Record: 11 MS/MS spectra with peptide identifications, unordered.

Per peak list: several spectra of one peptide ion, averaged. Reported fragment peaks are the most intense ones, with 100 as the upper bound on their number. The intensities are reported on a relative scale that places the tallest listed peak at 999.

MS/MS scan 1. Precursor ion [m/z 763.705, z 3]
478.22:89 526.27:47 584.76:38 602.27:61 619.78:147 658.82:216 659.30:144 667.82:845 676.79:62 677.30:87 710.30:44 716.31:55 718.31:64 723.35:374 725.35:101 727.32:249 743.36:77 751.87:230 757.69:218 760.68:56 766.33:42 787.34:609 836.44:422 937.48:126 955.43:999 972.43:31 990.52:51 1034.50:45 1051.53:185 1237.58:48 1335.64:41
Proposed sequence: KTENEGGAPAPDANTLDGGFLSK (90%)
Chemical formula: C97H153N27O37 | Residues the ladder does not order: K1-E5, P9-A10, D12-A13, D17-K23
Fragment ions:
y7	723.35
y8 +L	836.44
y9 +T	937.48
y10 +N	1051.53
y10^2	526.27
y12 +DA	1237.58
y13^2 +P	667.82
y15^2 +PA	751.87
b5	602.27
b7 +GG	716.31
b8 +A	787.34
b10 +PA	955.43
b10^2	478.22
b13^2 +PDA	619.78
b14^2 +N	676.79
b15^2 +T	727.32
y13-H2O^2	658.82
y15-NH3^2	743.36
b15-H2O^2	718.31
p-H2O^3	757.69
b14^2 M+1	677.30

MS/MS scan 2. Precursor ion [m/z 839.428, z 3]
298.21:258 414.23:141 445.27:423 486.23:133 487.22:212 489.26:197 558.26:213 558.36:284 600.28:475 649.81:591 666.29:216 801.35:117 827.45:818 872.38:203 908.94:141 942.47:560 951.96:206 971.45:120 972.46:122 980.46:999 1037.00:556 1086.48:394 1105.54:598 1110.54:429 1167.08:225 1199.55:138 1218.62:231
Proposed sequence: LC[Carbamidomethyl]AAAAGADAVDIVLYDPAAVGVDAK (90%)
Chemical formula: C110H178N28O37S | Residues the ladder does not order: L1-A5, G7-D9, P18-V21, G22-K26
Fragment ions:
y5	489.26
y9	827.45
y9^2	414.23
y10 +D	942.47
y11 +Y	1105.54
y12 +L	1218.62
b5	487.22
b6 +A	558.26
b9 +GAD	801.35
b10 +A	872.38
b11 +V	971.45
b12 +D	1086.48
b13 +I	1199.55
b11 M+1	972.46

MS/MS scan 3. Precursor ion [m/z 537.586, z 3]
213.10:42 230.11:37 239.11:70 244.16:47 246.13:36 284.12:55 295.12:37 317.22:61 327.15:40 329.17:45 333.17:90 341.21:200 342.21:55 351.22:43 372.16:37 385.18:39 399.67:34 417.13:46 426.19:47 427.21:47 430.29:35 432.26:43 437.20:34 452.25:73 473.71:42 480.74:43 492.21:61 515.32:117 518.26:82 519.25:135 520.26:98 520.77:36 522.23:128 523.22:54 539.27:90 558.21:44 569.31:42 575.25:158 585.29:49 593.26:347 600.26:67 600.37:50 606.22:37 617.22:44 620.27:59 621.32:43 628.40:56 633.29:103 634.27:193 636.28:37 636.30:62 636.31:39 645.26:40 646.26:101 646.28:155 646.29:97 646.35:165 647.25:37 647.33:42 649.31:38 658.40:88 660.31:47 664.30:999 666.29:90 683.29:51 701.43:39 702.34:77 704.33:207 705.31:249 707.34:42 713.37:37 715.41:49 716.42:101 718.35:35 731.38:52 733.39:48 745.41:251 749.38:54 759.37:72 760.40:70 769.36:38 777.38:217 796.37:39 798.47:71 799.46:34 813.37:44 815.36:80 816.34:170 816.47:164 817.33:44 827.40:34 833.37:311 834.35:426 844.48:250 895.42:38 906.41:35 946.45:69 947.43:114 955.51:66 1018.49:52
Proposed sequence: HTPEGAALEADWN[Deamidated]AK (99%)
Chemical formula: C70H103N19O25 | Residues the ladder does not order: H1-T2, P3-G5, N13-K15
Fragment ions:
y3 +N[Deamidated]AK	333.17
y4 +W	519.25
y5 +D	634.27
y6 +A	705.31
y7 +E	834.35
y8 +L	947.43
b2 +HT	239.11
b5 +PEG	522.23
b6 +A	593.26
b7 +A	664.30
b8 +L	777.38
b9 +E	906.41
y7-H2O	816.34
y7-NH3	817.33
b6-H2O	575.25
b7-H2O	646.29
b8-H2O	759.37
a7	636.30
a8	749.38
internal-PEG	284.12
internal-DWN[Deamidated]	417.13
internal-PEGAA	426.19
internal-PEGAAL	539.27

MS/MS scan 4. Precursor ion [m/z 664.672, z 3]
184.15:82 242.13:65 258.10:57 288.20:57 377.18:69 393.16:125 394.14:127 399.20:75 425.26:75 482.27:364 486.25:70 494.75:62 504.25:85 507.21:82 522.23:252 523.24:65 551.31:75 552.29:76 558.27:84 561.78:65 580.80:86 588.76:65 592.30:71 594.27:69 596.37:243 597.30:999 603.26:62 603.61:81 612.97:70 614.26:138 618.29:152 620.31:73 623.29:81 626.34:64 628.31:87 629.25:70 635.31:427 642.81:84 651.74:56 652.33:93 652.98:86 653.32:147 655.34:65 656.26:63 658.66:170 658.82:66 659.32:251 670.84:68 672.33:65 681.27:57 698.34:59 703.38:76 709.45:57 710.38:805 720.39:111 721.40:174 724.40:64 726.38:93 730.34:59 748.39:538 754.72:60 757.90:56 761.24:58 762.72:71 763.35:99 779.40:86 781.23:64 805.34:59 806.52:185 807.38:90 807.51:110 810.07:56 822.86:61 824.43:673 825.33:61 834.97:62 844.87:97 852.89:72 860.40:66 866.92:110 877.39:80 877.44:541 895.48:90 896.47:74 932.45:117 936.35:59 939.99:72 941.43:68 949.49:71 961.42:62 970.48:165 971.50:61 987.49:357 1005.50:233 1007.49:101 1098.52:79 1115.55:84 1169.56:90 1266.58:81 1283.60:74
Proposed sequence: KMFDLIEQYNLN[Deamidated]GHIR (99%)
Chemical formula: C89H138N24O26S | Residues the ladder does not order: F3-D4, I15-R16
Fragment ions:
y2 +IR	288.20
y3 +H	425.26
y4 +G	482.27
y5 +N[Deamidated]	597.30
y6 +L	710.38
y7 +N	824.43
y8 +Y	987.49
y9 +Q	1115.55
y9^2	558.27
y14^2	866.92
y15^2 +M	932.45
b4	522.23
b5 +L	635.31
b6 +I	748.39
b7 +E	877.44
b8 +Q	1005.50
b11^2 +YNL	698.34
b14^2 +N[Deamidated]GH	852.89
y8-NH3	970.48
y9-NH3	1098.52
y11-NH3^2	670.84
b2-H2O	242.13
b5-NH3	618.29
b7-NH3	860.40
b8-NH3^2	494.75
a6	720.39
p-H2O^3	658.66
internal-EQ	258.10
internal-MFD	394.14
internal-MFDL	507.21

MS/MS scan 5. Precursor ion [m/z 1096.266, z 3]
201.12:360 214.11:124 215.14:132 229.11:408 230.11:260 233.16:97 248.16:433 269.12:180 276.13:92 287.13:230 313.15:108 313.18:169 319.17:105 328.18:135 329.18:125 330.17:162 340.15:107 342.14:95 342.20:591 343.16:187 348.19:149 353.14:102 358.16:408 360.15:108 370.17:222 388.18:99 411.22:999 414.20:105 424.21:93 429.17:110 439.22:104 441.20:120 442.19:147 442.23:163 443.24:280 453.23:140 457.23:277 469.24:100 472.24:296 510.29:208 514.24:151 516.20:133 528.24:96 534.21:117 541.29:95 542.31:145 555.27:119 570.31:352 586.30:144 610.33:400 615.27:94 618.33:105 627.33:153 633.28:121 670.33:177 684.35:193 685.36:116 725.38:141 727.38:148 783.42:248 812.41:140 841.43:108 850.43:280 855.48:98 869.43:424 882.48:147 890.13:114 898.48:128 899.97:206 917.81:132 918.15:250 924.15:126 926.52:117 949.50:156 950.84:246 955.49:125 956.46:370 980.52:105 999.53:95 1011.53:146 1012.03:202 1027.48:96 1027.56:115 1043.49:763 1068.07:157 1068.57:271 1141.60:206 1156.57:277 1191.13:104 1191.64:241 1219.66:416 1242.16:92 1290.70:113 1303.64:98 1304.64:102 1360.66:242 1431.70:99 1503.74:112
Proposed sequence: KLVSELNAATLETDVDVVVAPPFIYIDQVK (90%)
Chemical formula: C151H244N34O47 | Residues the ladder does not order: K1-A8, L11-D16, P21-K30
Fragment ions:
y10	1219.66
y10^2	610.33
y11 +A	1290.70
b8	855.48
b9 +A	926.52
b10 +T	1027.56
b16^2	850.43
b17^2 +V	899.97
b18^2 +V	949.50
b16-H2O^2	841.43

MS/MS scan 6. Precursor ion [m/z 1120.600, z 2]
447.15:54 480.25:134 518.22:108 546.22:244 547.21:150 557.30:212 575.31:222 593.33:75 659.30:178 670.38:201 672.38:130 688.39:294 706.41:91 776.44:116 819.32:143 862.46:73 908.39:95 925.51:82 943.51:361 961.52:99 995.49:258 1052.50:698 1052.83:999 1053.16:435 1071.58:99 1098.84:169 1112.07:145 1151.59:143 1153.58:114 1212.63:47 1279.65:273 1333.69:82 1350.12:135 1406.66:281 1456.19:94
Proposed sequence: LASVGFISSVGAGVSSDLIYAAR (90%)
Chemical formula: C100H162N26O32 | Residues the ladder does not order: L1-F6, G11-A12, G13-V14, S15-D17, Y20-R23
Fragment ions:
y4	480.25
y5 +I	593.33
y6 +L	706.41
y9 +SSD	995.49
y11 +GV	1151.59
y13 +GA	1279.65
b6	575.31
b7 +I	688.39
b9 +SS	862.46
b10 +V	961.52
b6-H2O	557.30
b7-H2O	670.38
b10-H2O	943.51
b12-H2O	1071.58
p-NH3^2	1112.07

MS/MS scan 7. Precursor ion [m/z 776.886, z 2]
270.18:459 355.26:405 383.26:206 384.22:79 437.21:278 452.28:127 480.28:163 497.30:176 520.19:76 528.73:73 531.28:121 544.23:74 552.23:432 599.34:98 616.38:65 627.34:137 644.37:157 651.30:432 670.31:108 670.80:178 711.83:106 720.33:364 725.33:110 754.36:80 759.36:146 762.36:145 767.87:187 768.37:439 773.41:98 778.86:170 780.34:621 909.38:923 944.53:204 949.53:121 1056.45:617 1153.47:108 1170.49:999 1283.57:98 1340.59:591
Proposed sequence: IVGINFEEVDFDR (99%)
Chemical formula: C70H105N17O23 | Residues the ladder does not order: F11-R13
Fragment ions:
y3 +FDR	437.21
y4 +D	552.23
y5 +V	651.30
y6 +E	780.34
y7 +E	909.38
y8 +F	1056.45
y8^2	528.73
y9 +N	1170.49
y10 +I	1283.57
y11 +G	1340.59
y11^2	670.80
y12^2 +V	720.33
b3 +IVG	270.18
b4 +I	383.26
b5 +N	497.30
b6 +F	644.37
b7 +E	773.41
y9-NH3	1153.47
y12-NH3^2	711.83
b5-NH3	480.28
b6-NH3	627.34
a4	355.26
a6	616.38
p-H2O^2	767.87
p-NH3^2	768.37
internal-VGIN	384.22
internal-NFEE	520.19

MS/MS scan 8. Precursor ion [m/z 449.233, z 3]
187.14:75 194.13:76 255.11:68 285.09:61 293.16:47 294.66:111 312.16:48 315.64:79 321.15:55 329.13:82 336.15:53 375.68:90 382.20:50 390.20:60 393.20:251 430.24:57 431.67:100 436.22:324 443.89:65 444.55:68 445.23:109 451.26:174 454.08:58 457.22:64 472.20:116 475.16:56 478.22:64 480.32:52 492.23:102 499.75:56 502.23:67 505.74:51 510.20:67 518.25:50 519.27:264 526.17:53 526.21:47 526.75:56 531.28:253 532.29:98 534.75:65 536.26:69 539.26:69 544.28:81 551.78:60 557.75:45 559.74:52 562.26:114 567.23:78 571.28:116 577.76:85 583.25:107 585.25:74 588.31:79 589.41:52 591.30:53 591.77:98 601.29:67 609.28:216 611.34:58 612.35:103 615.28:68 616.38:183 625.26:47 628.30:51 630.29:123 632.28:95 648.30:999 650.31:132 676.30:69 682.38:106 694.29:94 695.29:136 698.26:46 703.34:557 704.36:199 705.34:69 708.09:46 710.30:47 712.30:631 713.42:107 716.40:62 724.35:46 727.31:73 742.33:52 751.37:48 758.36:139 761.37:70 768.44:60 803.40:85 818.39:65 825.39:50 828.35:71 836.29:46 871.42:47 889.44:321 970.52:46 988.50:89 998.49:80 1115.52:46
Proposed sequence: KN[Deamidated]NVSVDHLYR (90%); or KNN[Deamidated]VSVDHLYR (10%)
The site of the modification is ambiguous.
Chemical formula: C58H92N18O19 | Residues the ladder does not order: L9-R11
Fragment ions for the first candidate:
y3 +LYR	451.26
y4 +H	588.31
y4^2	294.66
y5 +D	703.34
y7 +SV	889.44
y7^2	445.23
y8 +V	988.50
y9^2 +N	551.78
y10^2 +N[Deamidated]	609.28
b4	457.22
b5 +S	544.28
b7 +VD	758.36
y2-NH3	321.15
y4-NH3	571.28
y6-NH3^2	393.20
y7-H2O	871.42
y7-H2O^2	436.22
y8-H2O	970.52
b10-NH3^2	577.76
y5 M+1	704.36

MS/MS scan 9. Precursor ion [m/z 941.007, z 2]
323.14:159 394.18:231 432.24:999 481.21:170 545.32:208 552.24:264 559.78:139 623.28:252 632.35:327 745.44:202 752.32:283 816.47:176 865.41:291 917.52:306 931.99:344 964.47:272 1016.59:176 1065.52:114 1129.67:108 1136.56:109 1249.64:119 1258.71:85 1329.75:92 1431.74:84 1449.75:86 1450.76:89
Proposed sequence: HGGAASAAELVTALSLPSTK (99%)
Chemical formula: C81H137N23O28 | Residues the ladder does not order: H1-A4, P17-K20
Fragment ions:
y4	432.24
y5 +L	545.32
y6 +S	632.35
y7 +L	745.44
y8 +A	816.47
y9 +T	917.52
y10 +V	1016.59
y11 +L	1129.67
y12 +E	1258.71
y13 +A	1329.75
b4	323.14
b5 +A	394.18
b6 +S	481.21
b7 +A	552.24
b8 +A	623.28
b9 +E	752.32
b10 +L	865.41
b11 +V	964.47
b12 +T	1065.52
b13 +A	1136.56
b14 +L	1249.64
b16 +SL	1449.75
b13-H2O^2	559.78
b16-H2O	1431.74
p-H2O^2	931.99
b16 M+1	1450.76

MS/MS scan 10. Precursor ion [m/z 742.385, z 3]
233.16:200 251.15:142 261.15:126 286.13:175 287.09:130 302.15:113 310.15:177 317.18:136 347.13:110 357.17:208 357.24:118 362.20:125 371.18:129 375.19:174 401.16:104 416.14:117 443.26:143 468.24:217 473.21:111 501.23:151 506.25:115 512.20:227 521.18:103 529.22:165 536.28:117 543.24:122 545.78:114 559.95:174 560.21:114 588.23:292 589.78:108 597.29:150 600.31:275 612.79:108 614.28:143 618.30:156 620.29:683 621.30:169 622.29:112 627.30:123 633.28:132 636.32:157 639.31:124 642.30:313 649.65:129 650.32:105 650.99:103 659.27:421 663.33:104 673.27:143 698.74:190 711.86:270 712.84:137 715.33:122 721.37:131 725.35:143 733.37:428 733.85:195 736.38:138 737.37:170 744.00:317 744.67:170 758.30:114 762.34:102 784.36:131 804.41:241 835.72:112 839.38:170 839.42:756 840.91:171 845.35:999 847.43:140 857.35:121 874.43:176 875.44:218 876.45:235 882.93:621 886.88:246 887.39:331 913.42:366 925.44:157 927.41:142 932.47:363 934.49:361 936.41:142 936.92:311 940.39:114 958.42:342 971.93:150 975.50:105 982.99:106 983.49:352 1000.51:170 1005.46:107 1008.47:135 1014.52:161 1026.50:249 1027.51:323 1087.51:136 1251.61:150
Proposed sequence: LDGDAAAGLELPQVAAIGGQSSGK (99%)
Chemical formula: C94H157N27O35 | Residues the ladder does not order: L1-G3, G8-L9, P12-Q13, Q20-K24
Fragment ions:
y5	506.25
y7 +GG	620.29
y8 +I	733.37
y9 +A	804.41
y10 +A	875.44
y13^2 +PQV	600.31
y15^2 +EL	721.37
b3 +LDG	286.13
b4 +D	401.16
b6 +AA	543.24
b7 +A	614.28
b9 +GL	784.36
b10 +E	913.42
b11 +L	1026.50
b13 +PQ	1251.61
b11-H2O	1008.47
p-H2O^3	736.38
y7 M+1	621.30
y7 M+2	622.29
y10 M+1	876.45

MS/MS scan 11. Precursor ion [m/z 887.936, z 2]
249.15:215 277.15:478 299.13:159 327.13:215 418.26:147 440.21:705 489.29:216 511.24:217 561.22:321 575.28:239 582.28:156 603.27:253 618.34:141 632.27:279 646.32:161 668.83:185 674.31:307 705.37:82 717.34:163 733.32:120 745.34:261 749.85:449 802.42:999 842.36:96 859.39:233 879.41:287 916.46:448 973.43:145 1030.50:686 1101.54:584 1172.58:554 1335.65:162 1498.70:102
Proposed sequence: IYYYAANNPSEATVAK (99%)
Chemical formula: C81H119N19O26 | Residues the ladder does not order: I1-Y2, T13-K16
Fragment ions:
y4	418.26
y5 +A	489.29
y6 +E	618.34
y7 +S	705.37
y8 +P	802.42
y9 +N	916.46
y10 +N	1030.50
y11 +A	1101.54
y12 +A	1172.58
y13 +Y	1335.65
y14 +Y	1498.70
y14^2	749.85
b2 +IY	277.15
b3 +Y	440.21
b4 +Y	603.27
b5 +A	674.31
b6 +A	745.34
b7 +N	859.39
b8 +N	973.43
b7-NH3	842.36
a2	249.15
a4	575.28
a5	646.32
a6	717.34
p-NH3^2	879.41
internal-NPS	299.13
internal-YY	327.13
internal-YYYA	561.22

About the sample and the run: Derived from Zea mays. Fragmentation used: CID.